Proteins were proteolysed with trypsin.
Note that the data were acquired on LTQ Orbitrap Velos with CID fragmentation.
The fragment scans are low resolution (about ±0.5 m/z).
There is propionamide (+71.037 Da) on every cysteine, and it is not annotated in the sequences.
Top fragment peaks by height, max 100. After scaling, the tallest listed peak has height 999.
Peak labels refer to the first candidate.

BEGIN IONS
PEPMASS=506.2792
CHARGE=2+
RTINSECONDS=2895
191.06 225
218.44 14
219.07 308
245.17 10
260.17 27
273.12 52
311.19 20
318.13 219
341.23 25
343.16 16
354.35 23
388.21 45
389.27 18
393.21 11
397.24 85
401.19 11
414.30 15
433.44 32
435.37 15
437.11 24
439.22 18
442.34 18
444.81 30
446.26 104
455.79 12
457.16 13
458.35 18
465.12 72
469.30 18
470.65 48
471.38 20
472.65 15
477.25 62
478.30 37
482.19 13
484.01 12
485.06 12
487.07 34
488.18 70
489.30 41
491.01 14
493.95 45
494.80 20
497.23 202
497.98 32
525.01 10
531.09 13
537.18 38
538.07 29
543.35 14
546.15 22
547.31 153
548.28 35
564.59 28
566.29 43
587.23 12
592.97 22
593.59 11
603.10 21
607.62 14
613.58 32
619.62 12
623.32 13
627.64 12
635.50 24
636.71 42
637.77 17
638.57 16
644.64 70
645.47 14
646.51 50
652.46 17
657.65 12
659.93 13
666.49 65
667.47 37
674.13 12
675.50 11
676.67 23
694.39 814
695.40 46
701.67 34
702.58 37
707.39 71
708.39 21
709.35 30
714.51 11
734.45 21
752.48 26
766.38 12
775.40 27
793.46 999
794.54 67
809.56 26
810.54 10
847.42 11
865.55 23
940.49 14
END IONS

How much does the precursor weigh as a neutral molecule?
1010.544 Da. Working: subtract the proton mass 1.00728 from the m/z, then multiply by 2.

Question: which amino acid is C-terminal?
K (lysine).

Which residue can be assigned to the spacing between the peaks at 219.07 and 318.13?
A gap of 99.06 fits valine (V), residue mass 99.07.

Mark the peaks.
y2: 260.17
y4: 446.26
y5: 547.31
y6: 694.39
y7: 793.46
y7(2+): 397.24
b2: 219.07
b3: 318.13
b5: 566.29
b7: 752.48
b8: 865.55
y7-H2O: 775.40
a2: 191.06
precursor-H2O(2+): 497.23
y6 isotope: 695.40
y7 isotope: 794.54

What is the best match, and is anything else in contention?
AFVFTGELK
Assignment confidence: near certain, 99%

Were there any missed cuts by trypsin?
Missed cleavages: none.

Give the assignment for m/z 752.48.
m/z 752.48 is assigned as b7, that is, the first 7 residues (AFVFTGE), charge 1+.

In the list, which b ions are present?
b2, b3, b5, b7 and b8.

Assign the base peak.
The peak at m/z 793.46 is assigned to y7, which represents the last 7 residues (VFTGELK), charge 1+.